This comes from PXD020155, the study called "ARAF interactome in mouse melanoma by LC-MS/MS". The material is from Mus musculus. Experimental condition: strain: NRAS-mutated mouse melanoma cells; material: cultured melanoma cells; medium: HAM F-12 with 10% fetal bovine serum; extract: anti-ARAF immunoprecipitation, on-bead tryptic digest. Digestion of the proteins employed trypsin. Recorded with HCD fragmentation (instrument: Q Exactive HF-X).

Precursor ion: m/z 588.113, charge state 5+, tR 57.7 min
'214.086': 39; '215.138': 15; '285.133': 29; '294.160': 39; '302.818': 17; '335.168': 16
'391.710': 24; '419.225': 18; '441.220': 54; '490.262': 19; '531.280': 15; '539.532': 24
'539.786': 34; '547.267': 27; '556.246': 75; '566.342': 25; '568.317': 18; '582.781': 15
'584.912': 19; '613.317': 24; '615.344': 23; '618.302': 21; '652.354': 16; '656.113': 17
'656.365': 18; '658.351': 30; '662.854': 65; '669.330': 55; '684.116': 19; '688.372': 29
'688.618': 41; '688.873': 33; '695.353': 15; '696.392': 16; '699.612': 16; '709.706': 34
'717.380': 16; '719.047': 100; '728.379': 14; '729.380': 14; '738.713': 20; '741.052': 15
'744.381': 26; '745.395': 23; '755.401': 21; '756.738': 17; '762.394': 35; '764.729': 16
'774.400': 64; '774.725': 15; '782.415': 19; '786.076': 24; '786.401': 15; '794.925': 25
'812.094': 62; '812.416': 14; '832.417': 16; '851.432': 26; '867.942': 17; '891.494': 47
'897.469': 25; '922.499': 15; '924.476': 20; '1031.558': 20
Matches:
1) GEEELRHLEAALVKRPNPDILDHER (confidence 0.90)
Modified residues: none
Neutral mass: 2935.529 Da
Annotation:
'214.086': 39 <?>; '215.138': 15 <?>; '285.133': 29 <?>; '294.160': 39 <?>; '302.818': 17 <?>; '335.168': 16 <y5++>
'391.710': 24 <y6++>; '419.225': 18 <?>; '441.220': 54 <y3>; '490.262': 19 <?>; '531.280': 15 <?>; '539.532': 24 <?>
'539.786': 34 <?>; '547.267': 27 <b9++>; '556.246': 75 <y4>; '566.342': 25 <?>; '568.317': 18 <?>; '582.781': 15 <b10++>
'584.912': 19 <?>; '613.317': 24 <?>; '615.344': 23 <y16+++>; '618.302': 21 <b11++>; '652.354': 16 <?>; '656.113': 17 <?>
'656.365': 18 <?>; '658.351': 30 <y17+++>; '662.854': 65 <?>; '669.330': 55 <y5>; '684.116': 19 <?>; '688.372': 29 <?>
'688.618': 41 <?>; '688.873': 33 <?>; '695.353': 15 <?>; '696.392': 16 <?>; '699.612': 16 <?>; '709.706': 34 <?>
'717.380': 16 <?>; '719.047': 100 <b19+++>; '728.379': 14 <?>; '729.380': 14 <?>; '738.713': 20 <?>; '741.052': 15 <?>
'744.381': 26 <?>; '745.395': 23 <y12++>; '755.401': 21 <?>; '756.738': 17 <b20+++>; '762.394': 35 <?>; '764.729': 16 <?>
'774.400': 64 <?>; '774.725': 15 <?>; '782.415': 19 <y6>; '786.076': 24 <?>; '786.401': 15 <?>; '794.925': 25 <y13++>
'812.094': 62 <?>; '812.416': 14 <?>; '832.417': 16 <?>; '851.432': 26 <?>; '867.942': 17 <?>; '891.494': 47 <?>
'897.469': 25 <?>; '922.499': 15 <y16++>; '924.476': 20 <?>; '1031.558': 20 <?>